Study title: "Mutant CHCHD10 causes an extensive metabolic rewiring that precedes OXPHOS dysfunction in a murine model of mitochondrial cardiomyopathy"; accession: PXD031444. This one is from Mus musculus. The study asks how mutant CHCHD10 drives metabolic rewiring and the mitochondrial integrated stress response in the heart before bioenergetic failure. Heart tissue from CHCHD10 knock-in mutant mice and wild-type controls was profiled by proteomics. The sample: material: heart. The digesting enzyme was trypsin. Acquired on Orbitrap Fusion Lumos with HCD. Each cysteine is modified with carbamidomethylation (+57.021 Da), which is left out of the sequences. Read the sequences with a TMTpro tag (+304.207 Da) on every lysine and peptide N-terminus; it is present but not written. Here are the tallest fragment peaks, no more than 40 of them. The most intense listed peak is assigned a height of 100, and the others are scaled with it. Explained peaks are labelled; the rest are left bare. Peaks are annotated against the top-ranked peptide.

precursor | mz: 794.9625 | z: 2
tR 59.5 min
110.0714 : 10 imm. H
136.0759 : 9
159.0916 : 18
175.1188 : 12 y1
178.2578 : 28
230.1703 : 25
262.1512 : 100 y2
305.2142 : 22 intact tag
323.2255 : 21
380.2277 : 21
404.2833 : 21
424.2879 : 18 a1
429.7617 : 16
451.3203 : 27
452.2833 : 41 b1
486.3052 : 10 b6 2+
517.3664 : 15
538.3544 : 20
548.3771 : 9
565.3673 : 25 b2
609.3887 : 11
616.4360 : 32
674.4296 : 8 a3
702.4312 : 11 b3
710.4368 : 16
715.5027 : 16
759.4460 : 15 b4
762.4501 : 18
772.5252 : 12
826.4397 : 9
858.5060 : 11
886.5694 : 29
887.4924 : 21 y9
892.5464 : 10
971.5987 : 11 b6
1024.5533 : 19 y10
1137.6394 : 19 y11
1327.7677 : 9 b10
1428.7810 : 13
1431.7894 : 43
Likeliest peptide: FLHGVIVAADSR, 99%
Precursor error: +2.9 ppm | Bond coverage: 7 of 11 | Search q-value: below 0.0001 | Protein match: Proteasome subunit beta type-5 (Psmb5, O55234) | Position in protein: 67-78 | Observed mass: 1587.910 Da | Order not shown by the fragments: V5-I6, V7-D10